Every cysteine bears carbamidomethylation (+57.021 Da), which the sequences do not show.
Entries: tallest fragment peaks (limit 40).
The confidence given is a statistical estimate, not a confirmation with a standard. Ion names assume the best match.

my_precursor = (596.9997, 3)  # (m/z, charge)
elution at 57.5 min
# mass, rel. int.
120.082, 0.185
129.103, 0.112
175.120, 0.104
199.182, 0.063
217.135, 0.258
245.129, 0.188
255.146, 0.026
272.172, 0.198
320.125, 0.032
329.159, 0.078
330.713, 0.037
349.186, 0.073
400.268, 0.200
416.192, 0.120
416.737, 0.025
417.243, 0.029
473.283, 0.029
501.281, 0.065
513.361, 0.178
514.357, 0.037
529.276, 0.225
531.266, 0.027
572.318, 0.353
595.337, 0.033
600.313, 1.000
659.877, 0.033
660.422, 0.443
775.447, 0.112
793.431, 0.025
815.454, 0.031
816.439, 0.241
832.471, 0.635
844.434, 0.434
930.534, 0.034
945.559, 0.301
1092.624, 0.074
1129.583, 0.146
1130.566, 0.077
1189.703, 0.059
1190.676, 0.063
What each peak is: [(175.120, "y1 +R"), (272.172, "y2 +P"), (400.268, "y3 +K"), (660.422, "y5 +FL"), (330.713, "y5++"), (775.447, "y6 +D"), (832.471, "y7 +G"), (416.737, "y7++"), (945.559, "y8 +L"), (473.283, "y8++"), (1092.624, "y9 +F"), (595.337, "y10++ +P"), (329.159, "b3 +RGD"), (416.192, "b4 +S"), (529.276, "b5 +L"), (600.313, "b6 +A"), (349.186, "b7++ +P"), (844.434, "b8 +F"), (255.146, "y2-NH3"), (815.454, "y7-NH3"), (501.281, "a5"), (572.318, "a6"), (816.439, "a8"), (217.135, "int PF-CO"), (245.129, "int PF"), (320.125, "int GDF"), (120.082, "Imm-F")]
Top hit: RGDSLAPFLGDFLKPR
Estimated confidence: very high
Runners-up: none close
PTMs: none
Precursor error: +5.0 ppm
Matched intensity: 86%
Bond coverage: 12 of 15
From protein: Small RNA 2'-O-methyltransferase (HENMT1, Q5T8I9)
Precursor neutral mass: 1787.977 Da
Stretches of unproven order: R1-D3, F12-L13

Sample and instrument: Taxonomy: Homo sapiens. Method used for fragmentation: HCD.